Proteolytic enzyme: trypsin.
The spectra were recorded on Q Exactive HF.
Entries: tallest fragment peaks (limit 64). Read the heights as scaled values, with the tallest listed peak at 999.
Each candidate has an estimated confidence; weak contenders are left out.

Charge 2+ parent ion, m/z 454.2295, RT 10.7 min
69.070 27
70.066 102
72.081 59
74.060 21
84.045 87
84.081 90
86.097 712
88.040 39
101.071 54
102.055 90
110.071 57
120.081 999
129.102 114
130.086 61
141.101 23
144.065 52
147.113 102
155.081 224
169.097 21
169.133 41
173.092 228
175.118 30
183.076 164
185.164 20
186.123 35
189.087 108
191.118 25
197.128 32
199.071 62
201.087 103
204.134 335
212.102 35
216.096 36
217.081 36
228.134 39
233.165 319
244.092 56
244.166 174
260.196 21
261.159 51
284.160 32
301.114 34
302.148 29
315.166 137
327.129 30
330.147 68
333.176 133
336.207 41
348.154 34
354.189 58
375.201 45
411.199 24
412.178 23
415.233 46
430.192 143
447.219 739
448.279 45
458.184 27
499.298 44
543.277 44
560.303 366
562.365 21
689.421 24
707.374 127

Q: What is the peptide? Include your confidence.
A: EAFLNEGK
How sure: 99%

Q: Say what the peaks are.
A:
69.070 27 ?
70.066 102 ?
72.081 59 ?
74.060 21 ?
84.045 87 E-H2O immonium
84.081 90 K-NH3 immonium
86.097 712 L/I immonium
88.040 39 ?
101.071 54 ?
102.055 90 a1
110.071 57 ?
120.081 999 F immonium
129.102 114 y1-H2O
130.086 61 y1-NH3
141.101 23 ?
144.065 52 ?
147.113 102 y1
155.081 224 ?
169.097 21 ?
169.133 41 ?
173.092 228 a2
175.118 30 ?
183.076 164 b2-H2O
185.164 20 ?
186.123 35 y2-H2O
189.087 108 ?
191.118 25 ?
197.128 32 ?
199.071 62 ?
201.087 103 b2
204.134 335 y2
212.102 35 ?
216.096 36 int NE-CO
217.081 36 ?
228.134 39 int LN
233.165 319 int FL-CO
244.092 56 int NE
244.166 174 ?
260.196 21 ?
261.159 51 int FL
284.160 32 ?
301.114 34 int NEG
302.148 29 ?
315.166 137 y3-H2O
327.129 30 ?
330.147 68 b3-H2O
333.176 133 y3
336.207 41 ?
348.154 34 b3
354.189 58 y6 2+
375.201 45 int FLN
411.199 24 ?
412.178 23 ?
415.233 46 ?
430.192 143 y4-NH3
447.219 739 y4
448.279 45 ?
458.184 27 ?
499.298 44 ?
543.277 44 y5-NH3
560.303 366 y5
562.365 21 ?
689.421 24 ?
707.374 127 y6